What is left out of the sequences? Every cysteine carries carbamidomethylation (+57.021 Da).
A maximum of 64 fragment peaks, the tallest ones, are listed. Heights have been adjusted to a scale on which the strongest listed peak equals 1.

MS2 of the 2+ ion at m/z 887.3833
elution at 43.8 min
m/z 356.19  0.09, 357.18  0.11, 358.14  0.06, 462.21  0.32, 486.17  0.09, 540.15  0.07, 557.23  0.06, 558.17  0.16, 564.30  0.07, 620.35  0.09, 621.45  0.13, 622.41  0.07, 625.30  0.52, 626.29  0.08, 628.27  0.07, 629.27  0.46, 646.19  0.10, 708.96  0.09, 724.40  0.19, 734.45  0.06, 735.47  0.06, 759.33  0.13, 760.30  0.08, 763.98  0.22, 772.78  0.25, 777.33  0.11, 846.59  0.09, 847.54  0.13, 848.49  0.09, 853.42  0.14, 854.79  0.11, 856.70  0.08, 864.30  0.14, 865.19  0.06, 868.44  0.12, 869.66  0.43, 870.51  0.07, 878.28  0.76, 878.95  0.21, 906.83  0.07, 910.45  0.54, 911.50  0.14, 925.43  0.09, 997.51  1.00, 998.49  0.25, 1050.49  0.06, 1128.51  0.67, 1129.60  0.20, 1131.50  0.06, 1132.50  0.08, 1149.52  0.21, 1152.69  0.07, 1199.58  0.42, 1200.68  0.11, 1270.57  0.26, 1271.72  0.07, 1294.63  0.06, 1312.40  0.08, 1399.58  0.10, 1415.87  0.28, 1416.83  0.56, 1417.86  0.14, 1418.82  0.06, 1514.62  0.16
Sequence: QMDEAAMSGEVYWTR (99%)
PTMs: none | Molecular formula: C75H112N20O26S2 | Intensity explained: 67% | Cleavages seen: 11 of 14 | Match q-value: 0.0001 | From protein: Ribosomal protein L11, putative (30M24.135, Q586R9) | Position in protein: 323-337 | Taxon: Trypanosoma brucei | Order not shown by the fragments: Q1-M2, W13-R15
Identified fragments:
m/z 462.21: y3
m/z 625.30: y4
m/z 724.40: y5
m/z 853.42: y6
m/z 910.45: y7
m/z 997.51: y8
m/z 1128.51: y9
m/z 1199.58: y10
m/z 1270.57: y11
m/z 1399.58: y12
m/z 1514.62: y13
m/z 646.19: b6
m/z 777.33: b7
m/z 864.30: b8
m/z 1050.49: b10
m/z 1149.52: b11
m/z 1312.40: b12
m/z 357.18: b3-H2O
m/z 486.17: b4-H2O
m/z 557.23: b5-H2O
m/z 558.17: b5-NH3
m/z 628.27: b6-H2O
m/z 629.27: b6-NH3
m/z 759.33: b7-H2O
m/z 1131.50: b11-H2O
m/z 1132.50: b11-NH3
m/z 1294.63: b12-H2O
m/z 878.28: precursor-H2O++
m/z 626.29: y4 iso1
m/z 865.19: b8 iso1
m/z 911.50: y7 iso1
m/z 998.49: y8 iso1
m/z 1129.60: y9 iso1
m/z 1200.68: y10 iso1
m/z 1271.72: y11 iso1

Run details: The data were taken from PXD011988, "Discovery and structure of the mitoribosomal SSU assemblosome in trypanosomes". Sample: Trypanosoma brucei brucei TREU927. Affinity-purified small subunit assembly intermediate of the Trypanosoma brucei mitochondrial ribosome was analysed by LC-MS/MS to inventory mitoribosomal proteins and maturation factors. The inventory supported a cryo-EM structure. No comparison groups are designed. Sample details: strain: TREU927; material: affinity-purified mitoribosomal small subunit assembly intermediate. Digested with trypsin. Acquisition instrument: LTQ Orbitrap Elite. MS2 resolution: low (0.5 m/z tolerance).